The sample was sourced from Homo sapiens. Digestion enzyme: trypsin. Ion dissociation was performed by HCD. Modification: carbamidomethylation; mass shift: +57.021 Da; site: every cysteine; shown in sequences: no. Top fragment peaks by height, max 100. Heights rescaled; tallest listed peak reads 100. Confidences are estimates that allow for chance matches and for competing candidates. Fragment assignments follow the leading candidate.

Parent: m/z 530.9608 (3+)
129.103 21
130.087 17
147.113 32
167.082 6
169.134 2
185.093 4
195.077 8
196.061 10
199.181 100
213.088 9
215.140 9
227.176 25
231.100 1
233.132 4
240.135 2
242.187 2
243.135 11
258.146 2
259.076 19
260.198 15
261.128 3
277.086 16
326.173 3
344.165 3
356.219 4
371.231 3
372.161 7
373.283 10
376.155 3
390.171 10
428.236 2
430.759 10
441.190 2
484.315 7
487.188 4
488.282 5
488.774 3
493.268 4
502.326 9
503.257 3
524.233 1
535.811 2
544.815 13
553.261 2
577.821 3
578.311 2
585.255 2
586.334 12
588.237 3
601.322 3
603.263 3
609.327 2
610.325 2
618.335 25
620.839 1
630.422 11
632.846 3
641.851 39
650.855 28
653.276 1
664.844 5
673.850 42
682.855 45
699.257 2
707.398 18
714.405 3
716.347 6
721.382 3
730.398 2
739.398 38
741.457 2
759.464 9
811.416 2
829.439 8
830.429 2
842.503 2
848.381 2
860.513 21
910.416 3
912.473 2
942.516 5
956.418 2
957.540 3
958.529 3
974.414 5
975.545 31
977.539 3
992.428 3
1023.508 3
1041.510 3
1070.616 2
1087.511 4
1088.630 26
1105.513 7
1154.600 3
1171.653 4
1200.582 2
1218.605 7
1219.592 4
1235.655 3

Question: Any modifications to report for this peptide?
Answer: Yes. Present: oxidation on M4.

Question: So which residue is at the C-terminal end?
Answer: Lysine, written K.

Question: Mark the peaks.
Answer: 129.10 [y1-H2O] | 130.09 [y1-NH3] | 147.11 [y1] | 199.18 [a2] | 213.09 [internal TE-H2O] | 215.14 [internal LE-CO] | 227.18 [b2] | 231.10 [internal TE] | 233.13 [internal M[+15.9949]L-CO] | 240.14 [internal EK-H2O] | 242.19 [y2-H2O] | 243.14 [internal LE] | 258.15 [internal EK] | 259.08 [internal EM[+15.9949]-H2O] | 260.20 [y2] | 261.13 [internal M[+15.9949]L] | 277.09 [internal EM[+15.9949]] | 356.22 [b3] | 371.23 [y6-H2O 2+] | 372.16 [internal LEM[+15.9949]-H2O] | 373.28 [y3] | 376.16 [internal M[+15.9949]LD] | 390.17 [internal LEM[+15.9949]] | 430.76 [y7 2+] | 484.32 [y4-H2O] | 493.27 [y12 3+] | 502.33 [y4] | 503.26 [b4] | 535.81 [y9-H2O 2+] | 544.82 [y9 2+] | 586.33 [y10-CH4SO 2+] | 609.33 [y10-H2O 2+] | 618.34 [y10 2+] | 630.42 [y5] | 650.86 [y11-CH4SO 2+] | 673.85 [y11-H2O 2+] | 682.86 [y11 2+] | 707.40 [y12-CH4SO 2+] | 730.40 [y12-H2O 2+] | 739.40 [y12 2+] | 741.46 [y6-H2O] | 759.46 [y6] | 842.50 [y7-H2O] | 860.51 [y7] | 975.55 [y8] | 1070.62 [y9-H2O] | 1088.63 [y9] | 1154.60 [b10-CH4SO] | 1200.58 [b10-H2O] | 1218.61 [b10] | 1235.66 [y10]

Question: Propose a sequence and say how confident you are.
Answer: LLEM[+15.9949]LDTEKELLK
Assignment confidence: near certain, 99%
Next best: -